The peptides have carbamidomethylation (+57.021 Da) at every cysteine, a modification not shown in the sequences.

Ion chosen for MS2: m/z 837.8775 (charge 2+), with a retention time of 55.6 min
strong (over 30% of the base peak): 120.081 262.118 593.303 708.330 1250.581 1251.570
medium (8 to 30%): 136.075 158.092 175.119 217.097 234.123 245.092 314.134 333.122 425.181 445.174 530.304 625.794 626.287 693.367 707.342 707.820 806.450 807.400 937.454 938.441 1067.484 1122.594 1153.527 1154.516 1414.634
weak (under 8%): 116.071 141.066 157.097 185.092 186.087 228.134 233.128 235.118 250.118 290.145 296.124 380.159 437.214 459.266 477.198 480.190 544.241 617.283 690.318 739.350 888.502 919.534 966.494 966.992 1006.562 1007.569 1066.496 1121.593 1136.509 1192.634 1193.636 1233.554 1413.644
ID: FNYPSEMVNGVFDR - very high
Mods: none; Formula: C75H107N19O23S; Backbone bonds with an ion: 10 of 13; Source protein: Cupin type-1 domain-containing protein (LOC100787186, I1L860); Precursor neutral mass: 1673.740 Da; Residues whose order the peaks leave open: F1-N2, M7-V8, G10-V11
Peaks accounted for: immonium F (120.081) | immonium Y (136.075) | GV internal (157.097) | y1-NH3+ (158.092) | y1+ (175.119) | PS internal (185.092) | a2+ (234.123) | b2-NH3+ (245.092) | b2+ (262.118) | y2+ (290.145) | PSE-H2O internal (296.124) | PSE internal (314.134) | b3+ (425.181) | y3+ (437.214) | PSEM internal (445.174) | YPSE internal (477.198) | PSEMV internal (544.241) | y5+ (593.303) | y11-NH3++ (617.283) | y11++ (625.794) | y6-NH3+ (690.318) | y6+ (707.342) | y8+ (937.454) | y9+ (1066.496) | y10-NH3+ (1136.509) | y10+ (1153.527) | y11-NH3+ (1233.554) | y11+ (1250.581) | y12+ (1413.644)

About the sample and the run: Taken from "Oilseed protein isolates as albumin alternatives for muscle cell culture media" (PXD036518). The study tests bulk oilseed protein isolates from rapeseed, cottonseed and soybean as cheap replacements for recombinant albumin in serum-free media for bovine muscle stem cells. The isolates were characterized by shotgun proteomics to relate their protein composition to their function in culture. The sample: organism: Glycine max; material: soybean protein isolate; extract: alkaline extraction, acid precipitation, soluble at pH 7.2, ultrafiltration 3 kDa. Proteins were digested with trypsin. Acquired on Orbitrap Exploris 480 with HCD.